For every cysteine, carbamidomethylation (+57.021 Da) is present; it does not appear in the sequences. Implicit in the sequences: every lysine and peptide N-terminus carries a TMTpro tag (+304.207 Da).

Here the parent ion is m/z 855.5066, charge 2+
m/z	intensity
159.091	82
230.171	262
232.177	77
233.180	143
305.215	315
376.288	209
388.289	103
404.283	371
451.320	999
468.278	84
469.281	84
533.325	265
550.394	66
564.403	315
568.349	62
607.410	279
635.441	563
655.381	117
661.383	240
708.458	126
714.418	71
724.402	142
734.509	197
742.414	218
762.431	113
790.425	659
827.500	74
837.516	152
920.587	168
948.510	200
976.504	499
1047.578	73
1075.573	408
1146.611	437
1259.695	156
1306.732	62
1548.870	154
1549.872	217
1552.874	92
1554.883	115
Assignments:
451.320	y1
790.425	b4
635.441	y3
976.504	b5
1146.611	b7
1075.573	b6
404.283	b1
305.215	whole tag
564.403	y2
533.325	b2
661.383	b3
376.288	a1
948.510	a5
734.509	y4
920.587	y5
1259.695	b8
762.431	a4
159.091	immonium W
1047.578	a6
1306.732	y8
Best candidate: VEQEWVAIK
Probability correct: 0.99
Alternatives: n/a
Mass error: -1.3 ppm
Explained intensity: 71%
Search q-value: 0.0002
Observed mass: 1708.999 Da

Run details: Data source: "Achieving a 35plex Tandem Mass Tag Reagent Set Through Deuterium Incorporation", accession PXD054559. Sample: Homo sapiens. The sample: material: cells. Digestion protease: trypsin. Fragmentation = HCD.